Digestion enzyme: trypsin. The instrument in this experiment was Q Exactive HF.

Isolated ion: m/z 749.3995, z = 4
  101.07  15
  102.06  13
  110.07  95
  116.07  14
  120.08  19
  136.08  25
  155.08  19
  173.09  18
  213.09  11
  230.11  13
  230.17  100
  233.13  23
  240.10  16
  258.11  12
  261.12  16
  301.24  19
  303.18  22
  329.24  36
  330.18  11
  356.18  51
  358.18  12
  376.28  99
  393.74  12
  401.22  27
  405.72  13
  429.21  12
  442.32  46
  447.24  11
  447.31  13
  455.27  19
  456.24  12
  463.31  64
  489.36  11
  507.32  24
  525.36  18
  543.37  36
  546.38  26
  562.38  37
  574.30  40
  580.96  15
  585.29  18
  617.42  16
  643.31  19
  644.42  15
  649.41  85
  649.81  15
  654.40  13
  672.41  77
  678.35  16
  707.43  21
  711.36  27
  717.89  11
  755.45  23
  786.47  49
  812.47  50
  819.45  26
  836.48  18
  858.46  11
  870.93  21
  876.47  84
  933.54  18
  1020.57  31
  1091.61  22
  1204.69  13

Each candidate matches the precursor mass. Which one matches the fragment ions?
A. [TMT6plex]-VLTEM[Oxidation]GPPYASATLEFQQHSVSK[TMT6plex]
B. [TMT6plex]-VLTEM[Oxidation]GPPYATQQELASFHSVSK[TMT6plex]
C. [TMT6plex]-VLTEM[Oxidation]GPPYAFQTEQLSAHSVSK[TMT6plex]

Candidate B. Matched b and y fragment ions: 12 for A, 16 for B and 12 for C.

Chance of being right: 0.99
Peak annotations:
101.07 Q immonium
102.06 E immonium
110.07 H immonium
120.08 F immonium
136.08 Y immonium
155.08 int(GP)
173.09 int(AT)
230.11 int(TQ)
230.17 intact tag
233.13 int(PY-CO)
240.10 int(QE-H2O)
258.11 int(QE)
261.12 int(PY)
301.24 a(1)
329.24 b(1)
358.18 int(PPY)
376.28 y(1)
393.74 y(5)++
429.21 int(PPYA)
442.32 b(2)
463.31 y(2)
525.36 b(3)-H2O
543.37 b(3)
562.38 y(3)
644.42 a(4)
649.41 y(4)
654.40 b(4)-H2O
672.41 b(4)
755.45 b(5)-CH4SO
786.47 y(5)
812.47 b(6)-CH4SO
819.45 b(5)
858.46 b(6)-H2O
876.47 b(6)
933.54 y(6)
1020.57 y(7)
1091.61 y(8)
1204.69 y(9)
Probable second peptide in the scan: [TMT6plex]-ASGEHVTEEEIESLMK[TMT6plex] (3+), giving y(2) 507.32, b(4) 574.30, y(4) 707.43, b(5) 711.36, y(5) 836.48